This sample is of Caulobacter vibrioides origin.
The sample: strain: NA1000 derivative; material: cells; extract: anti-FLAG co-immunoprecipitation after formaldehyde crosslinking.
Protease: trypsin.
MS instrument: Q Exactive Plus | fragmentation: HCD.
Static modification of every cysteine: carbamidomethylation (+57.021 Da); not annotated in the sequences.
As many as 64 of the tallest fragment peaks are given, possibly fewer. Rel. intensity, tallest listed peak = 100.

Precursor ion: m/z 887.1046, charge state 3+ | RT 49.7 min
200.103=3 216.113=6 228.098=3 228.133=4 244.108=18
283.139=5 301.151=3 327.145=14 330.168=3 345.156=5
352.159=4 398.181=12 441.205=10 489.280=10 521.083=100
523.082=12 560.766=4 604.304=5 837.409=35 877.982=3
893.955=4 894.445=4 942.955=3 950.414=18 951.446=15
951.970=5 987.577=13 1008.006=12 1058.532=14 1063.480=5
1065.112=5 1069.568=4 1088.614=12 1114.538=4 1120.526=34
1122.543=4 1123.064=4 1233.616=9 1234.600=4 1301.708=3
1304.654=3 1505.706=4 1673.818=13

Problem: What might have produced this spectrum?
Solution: GWTAQTLDLPANSAIGLGSSDDKGER
Estimated probability: 0.99
Also possible: none close

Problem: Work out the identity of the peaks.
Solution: 837.409 [y17(2+)], 1120.526 [y11], 950.414 [y9], 244.108 [b2], 951.446 [y19(2+)], 327.145 [b3-18], 1058.532 [y21(2+)], 1673.818 [y17], 1008.006 [y20(2+)], 398.181 [b4-18], 489.280 [y4], 1233.616 [y12], 216.113 [a2], 283.139 [int. PAN], 345.156 [b3], 1063.480 [y10], 604.304 [y5], 1234.600 [b25-17(2+)], 1122.543 [y22(2+)], 560.766 [y11(2+)], 228.133 [int. GLG], 893.955 [y18(2+)], 1505.706 [y15], 942.955 [y19-17(2+)], 1304.654 [y13], 301.151 [int. TAQ], 200.103 [int. AQ], 330.168 [int. TLD]

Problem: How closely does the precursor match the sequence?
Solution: The calculated m/z comes out at 887.1035, for an error of +1.3 ppm.

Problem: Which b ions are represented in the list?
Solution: b2 and b3.